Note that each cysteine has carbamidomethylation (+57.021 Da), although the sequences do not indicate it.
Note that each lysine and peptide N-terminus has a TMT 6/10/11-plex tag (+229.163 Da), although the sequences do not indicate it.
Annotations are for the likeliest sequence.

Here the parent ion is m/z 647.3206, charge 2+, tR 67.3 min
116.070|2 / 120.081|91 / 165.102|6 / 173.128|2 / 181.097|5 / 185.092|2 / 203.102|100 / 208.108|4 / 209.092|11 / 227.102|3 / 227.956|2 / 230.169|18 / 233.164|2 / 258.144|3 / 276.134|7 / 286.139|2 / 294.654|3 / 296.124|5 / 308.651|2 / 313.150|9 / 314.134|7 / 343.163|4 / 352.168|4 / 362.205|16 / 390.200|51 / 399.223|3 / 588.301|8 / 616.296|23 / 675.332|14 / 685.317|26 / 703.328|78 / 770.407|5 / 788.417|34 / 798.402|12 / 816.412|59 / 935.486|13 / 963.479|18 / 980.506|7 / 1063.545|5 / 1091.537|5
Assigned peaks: y2 203.102; immonium F 120.081; b4 703.328; b5 816.412; b1 390.200; a5 788.417; b4-H2O 685.317; b3 616.296; cleaved tag 230.169; b6 963.479; a1 362.205; a4 675.332; a6 935.486; b5-H2O 798.402; int PE-H2O 209.092; y3-H2O 313.150; a3 588.301; int FQ 276.134; y3-NH3 314.134; b7 1091.537; a7 1063.545; int PE 227.102; y2-H2O 185.092
Plausible peptides: {"CPESLFQPS": 0.99}
Modified residues: only the fixed ones
Formula: C54[13C]4H89N12[15N]O18S
Theoretical neutral mass: 1292.6274 Da
Precursor mass error: -0.6 ppm
Backbone bonds with an ion: 6 of 8
Observed mass: 1292.627 Da
Specificity: one end was not made by the enzyme
Order not shown by the fragments: P2-E3, P8-S9

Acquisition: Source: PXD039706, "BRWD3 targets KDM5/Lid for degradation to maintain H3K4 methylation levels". Sample source (organism): Drosophila melanogaster. Sample conditions: material: embryos; time: 18-24 h after egg laying; extract: anti-HA immunoprecipitation; mixed conditions: BRWD3-HA IP and Oregon-R control IP, 3 replicates each. Cleaved with trypsin. Instrument: Orbitrap Fusion, HCD.